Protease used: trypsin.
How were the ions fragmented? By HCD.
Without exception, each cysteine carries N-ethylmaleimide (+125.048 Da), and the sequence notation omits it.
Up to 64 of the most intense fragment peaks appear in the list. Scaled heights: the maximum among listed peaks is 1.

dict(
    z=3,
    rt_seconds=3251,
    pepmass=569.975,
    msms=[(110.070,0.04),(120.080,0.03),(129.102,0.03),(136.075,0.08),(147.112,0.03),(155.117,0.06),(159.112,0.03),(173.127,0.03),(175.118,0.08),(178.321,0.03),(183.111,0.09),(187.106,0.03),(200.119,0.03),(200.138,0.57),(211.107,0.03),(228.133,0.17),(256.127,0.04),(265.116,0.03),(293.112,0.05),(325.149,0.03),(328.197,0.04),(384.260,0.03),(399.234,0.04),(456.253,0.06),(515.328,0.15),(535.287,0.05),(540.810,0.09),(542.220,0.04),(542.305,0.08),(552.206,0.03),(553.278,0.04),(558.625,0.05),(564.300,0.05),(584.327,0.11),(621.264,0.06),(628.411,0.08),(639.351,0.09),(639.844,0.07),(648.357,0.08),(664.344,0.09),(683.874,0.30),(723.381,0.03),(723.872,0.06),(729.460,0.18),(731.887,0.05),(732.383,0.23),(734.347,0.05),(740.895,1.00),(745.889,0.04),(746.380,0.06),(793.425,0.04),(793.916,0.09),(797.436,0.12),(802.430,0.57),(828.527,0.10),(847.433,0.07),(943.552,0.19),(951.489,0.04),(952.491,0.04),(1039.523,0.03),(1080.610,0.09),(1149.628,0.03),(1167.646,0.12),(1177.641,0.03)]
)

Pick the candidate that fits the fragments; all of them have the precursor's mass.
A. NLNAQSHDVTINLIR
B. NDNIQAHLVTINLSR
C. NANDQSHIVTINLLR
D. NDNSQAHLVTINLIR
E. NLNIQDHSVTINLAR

Answer: A, NLNAQSHDVTINLIR. Matched b and y ions by option: 15 for A, 2 for B, 6 for C, 6 for D and 6 for E.

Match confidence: high, 99%
Fragment ions: 110.070 (H immonium) | 175.118 (y1) | 200.138 (a2) | 211.107 (b2-17) | 228.133 (b2) | 325.149 (b3-17) | 384.260 (y3-17) | 456.253 (y12^3+) | 515.328 (y4) | 540.810 (y9^2+) | 564.300 (precursor-17^3+) | 584.327 (y10^2+) | 628.411 (y5) | 639.351 (y11-18^2+) | 639.844 (y11-17^2+) | 648.357 (y11^2+) | 683.874 (y12^2+) | 729.460 (y6) | 731.887 (y13-18^2+) | 732.383 (y13-17^2+) | 740.895 (y13^2+) | 797.436 (y14^2+) | 828.527 (y7) | 943.552 (y8) | 1080.610 (y9) | 1149.628 (y10-18) | 1167.646 (y10)